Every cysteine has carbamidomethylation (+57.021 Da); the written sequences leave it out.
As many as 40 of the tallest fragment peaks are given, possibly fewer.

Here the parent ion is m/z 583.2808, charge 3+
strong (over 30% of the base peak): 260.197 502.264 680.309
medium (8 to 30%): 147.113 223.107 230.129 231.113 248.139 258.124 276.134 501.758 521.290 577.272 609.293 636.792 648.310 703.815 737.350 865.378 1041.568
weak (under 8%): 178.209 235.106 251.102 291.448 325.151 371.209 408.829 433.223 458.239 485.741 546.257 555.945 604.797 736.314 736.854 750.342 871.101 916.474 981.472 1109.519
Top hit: QFISYEDKQSM[Oxidation]DLK
Reliability: confident, 99%
Competing matches: none found
Modifications: oxidation on M11 | Theoretical neutral mass: 1746.8135 Da | Bond coverage: 9 of 13 | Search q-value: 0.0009 | Species: Flavobacterium johnsoniae
Peak annotations:
  147.113 y(1)
  260.197 y(2)
  609.293 y(5)
  737.350 y(6)
  433.223 y(7)²⁺
  1109.519 y(9)
  636.792 y(10)²⁺
  680.309 y(11)²⁺
  736.854 y(12)²⁺
  276.134 b(2)
  916.474 y(8)-CH4SO
  546.257 y(9)-H2O²⁺
  604.797 y(10)-CH4SO²⁺
  648.310 y(11)-CH4SO²⁺
  258.124 b(2)-H2O
  371.209 b(3)-H2O
  458.239 b(4)-H2O
  750.342 b(6)-H2O
  865.378 b(7)-H2O
  736.314 b(12)-NH3²⁺
  248.139 a(2)
  577.272 parent-H2O³⁺
  223.107 internal SY-CO
  251.102 internal SY

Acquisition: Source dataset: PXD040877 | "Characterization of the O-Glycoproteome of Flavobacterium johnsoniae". Organism of origin: Flavobacterium johnsoniae UW101. Sample conditions: strain: UW101; extract: SDS-PAGE gel bands, trypsin digest. The digestion used trypsin. Source instrument: Orbitrap Fusion Lumos.